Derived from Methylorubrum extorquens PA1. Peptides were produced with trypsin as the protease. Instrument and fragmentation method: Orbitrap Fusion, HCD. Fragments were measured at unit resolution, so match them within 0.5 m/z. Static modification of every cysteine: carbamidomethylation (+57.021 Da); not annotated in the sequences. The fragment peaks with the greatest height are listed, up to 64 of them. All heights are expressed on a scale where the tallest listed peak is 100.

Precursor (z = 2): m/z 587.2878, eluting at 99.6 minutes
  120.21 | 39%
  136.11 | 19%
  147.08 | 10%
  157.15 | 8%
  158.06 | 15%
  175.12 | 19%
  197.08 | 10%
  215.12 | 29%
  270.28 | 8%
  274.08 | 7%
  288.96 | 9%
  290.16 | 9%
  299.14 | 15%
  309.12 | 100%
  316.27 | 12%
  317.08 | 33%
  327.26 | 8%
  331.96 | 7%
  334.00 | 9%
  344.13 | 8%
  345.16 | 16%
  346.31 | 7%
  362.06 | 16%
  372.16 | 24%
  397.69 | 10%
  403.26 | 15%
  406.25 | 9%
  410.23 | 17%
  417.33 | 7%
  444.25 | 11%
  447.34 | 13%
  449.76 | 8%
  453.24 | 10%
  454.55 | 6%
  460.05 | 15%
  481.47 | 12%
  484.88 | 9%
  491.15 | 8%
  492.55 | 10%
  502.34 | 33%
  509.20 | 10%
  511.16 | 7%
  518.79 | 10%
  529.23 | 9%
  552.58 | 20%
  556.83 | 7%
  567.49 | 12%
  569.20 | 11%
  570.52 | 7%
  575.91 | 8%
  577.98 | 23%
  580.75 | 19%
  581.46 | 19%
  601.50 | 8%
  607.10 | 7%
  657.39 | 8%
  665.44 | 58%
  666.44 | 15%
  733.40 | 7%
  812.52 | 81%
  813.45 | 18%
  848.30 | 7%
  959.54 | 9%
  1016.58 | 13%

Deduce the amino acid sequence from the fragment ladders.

A neutral mass of 1172.561 Da follows from the precursor at m/z 587.2878 with charge 2+.

y ions, from the C-terminus, starting at water plus a proton (19.018):
y1 175.12: +156.10 = R
y2 290.16: +115.04 = D
y3 403.26: +113.10 = L/I
y4 502.34: +99.08 = V
y5 665.44: +163.10 = Y
y6 812.52: +147.08 = F
y7 959.54: +147.02 = F
y8 1016.58: +57.04 = G
The whole peptide (MH+) lies 156.99 above the last y ion, matching residues not identified by this step

Take a proton (1.007) as the start and read the b series from the N-terminus:
b(n) 158.06: +157.05 = residues not identified by this step
b(n) 215.12: +57.06 = G
b(n) 362.06: +146.94 = F
b(n) 509.20: +147.14 = F

Result: [157.05]GFFYVLDR, incomplete where a mass is shown. Read L as L or I.

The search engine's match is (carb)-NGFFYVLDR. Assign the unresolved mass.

157.05 Da is (carb)-N, whose residues add up to 157.049.
Total: 1172.561 Da calculated, 1172.561 Da from the precursor.

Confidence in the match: 85%
Marked peaks: 120.21 imm(F); 136.11 imm(Y); 157.15 y1-H2O; 158.06 b1; 175.12 y1; 197.08 b2-H2O; 215.12 b2; 290.16 y2; 344.13 b3-H2O; 345.16 b3-NH3; 362.06 b3; 403.26 y3; 491.15 b4-H2O; 502.34 y4; 509.20 b4; 665.44 y5; 666.44 y5+i; 812.52 y6; 813.45 y6+i; 959.54 y7; 1016.58 y8